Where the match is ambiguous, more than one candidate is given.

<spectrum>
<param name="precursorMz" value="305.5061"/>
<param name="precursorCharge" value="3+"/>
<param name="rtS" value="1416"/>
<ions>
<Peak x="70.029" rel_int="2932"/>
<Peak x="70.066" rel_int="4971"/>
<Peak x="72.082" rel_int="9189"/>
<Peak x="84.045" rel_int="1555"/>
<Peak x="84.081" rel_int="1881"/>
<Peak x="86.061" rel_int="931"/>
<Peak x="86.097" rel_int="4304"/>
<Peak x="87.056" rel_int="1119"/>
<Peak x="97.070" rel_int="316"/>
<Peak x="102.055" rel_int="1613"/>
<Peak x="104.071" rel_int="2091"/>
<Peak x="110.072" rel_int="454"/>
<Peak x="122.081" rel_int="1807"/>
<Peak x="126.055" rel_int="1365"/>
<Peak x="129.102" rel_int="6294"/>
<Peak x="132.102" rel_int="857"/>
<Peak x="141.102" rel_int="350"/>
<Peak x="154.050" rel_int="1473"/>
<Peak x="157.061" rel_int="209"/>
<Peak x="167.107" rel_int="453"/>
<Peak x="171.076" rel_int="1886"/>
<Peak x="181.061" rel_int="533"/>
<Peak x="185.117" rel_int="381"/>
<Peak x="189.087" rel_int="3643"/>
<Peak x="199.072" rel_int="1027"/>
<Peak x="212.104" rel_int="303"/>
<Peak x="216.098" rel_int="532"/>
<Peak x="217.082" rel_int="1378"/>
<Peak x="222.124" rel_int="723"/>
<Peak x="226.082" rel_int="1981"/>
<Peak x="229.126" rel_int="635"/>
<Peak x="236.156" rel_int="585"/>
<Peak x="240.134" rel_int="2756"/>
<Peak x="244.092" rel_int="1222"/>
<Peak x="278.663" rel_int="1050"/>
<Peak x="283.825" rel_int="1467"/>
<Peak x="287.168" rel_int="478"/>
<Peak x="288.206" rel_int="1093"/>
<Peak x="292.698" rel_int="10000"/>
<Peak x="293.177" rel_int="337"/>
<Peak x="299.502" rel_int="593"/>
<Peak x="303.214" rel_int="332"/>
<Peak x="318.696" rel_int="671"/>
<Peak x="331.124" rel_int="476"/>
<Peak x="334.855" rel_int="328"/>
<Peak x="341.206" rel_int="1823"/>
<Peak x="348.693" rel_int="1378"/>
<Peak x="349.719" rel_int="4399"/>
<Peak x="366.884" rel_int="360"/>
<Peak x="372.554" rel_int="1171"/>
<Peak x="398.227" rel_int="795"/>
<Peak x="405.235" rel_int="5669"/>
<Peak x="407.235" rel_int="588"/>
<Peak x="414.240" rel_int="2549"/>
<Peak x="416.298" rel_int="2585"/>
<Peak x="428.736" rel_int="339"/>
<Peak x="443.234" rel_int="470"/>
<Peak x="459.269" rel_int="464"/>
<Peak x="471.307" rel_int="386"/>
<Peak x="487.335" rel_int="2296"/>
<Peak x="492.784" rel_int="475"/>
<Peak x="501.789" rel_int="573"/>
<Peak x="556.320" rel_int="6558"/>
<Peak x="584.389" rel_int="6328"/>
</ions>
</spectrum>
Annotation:
ion	m/z
immonium P	70.066
immonium E-H2O	84.045
immonium K-NH3	84.081
immonium L/I	86.097
immonium N	87.056
immonium E	102.055
y1	132.102
a2	189.087
b2-H2O	199.072
internal NP	212.104
internal EN-CO	216.098
b2	217.082
internal EN-H2O	226.082
internal EN	244.092
y2	288.206
y5^2	292.698
precursor-H2O^3	299.502
b3	331.124
y6-NH3^2	341.206
y6^2	349.719
y7-H2O^2	405.235
y7^2	414.240
y3	416.298
y4	487.335
y5	584.389
Likeliest peptide: SENPAKRL
Assignment confidence: very strong
Calculated monoisotopic mass: 913.4981 Da
Error: -1.8 ppm
Intensity explained: 55%
Backbone bonds with an ion: 7 of 7
Protein match: 18S rRNA (guanine-N(7))-methyltransferase (BUD23, O43709)
Taxon: Homo sapiens
Order taken from the database: none

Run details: Source organism: Homo sapiens. The sample: strain: HMy2.C1R transfected with HLA-B*40:02; material: B lymphoblastoid cells; extract: HLA class I-bound peptides (W6/32 immunoaffinity, acid elution). Take into account that no protease digestion was applied to these peptides. Setup: Q Exactive, HCD.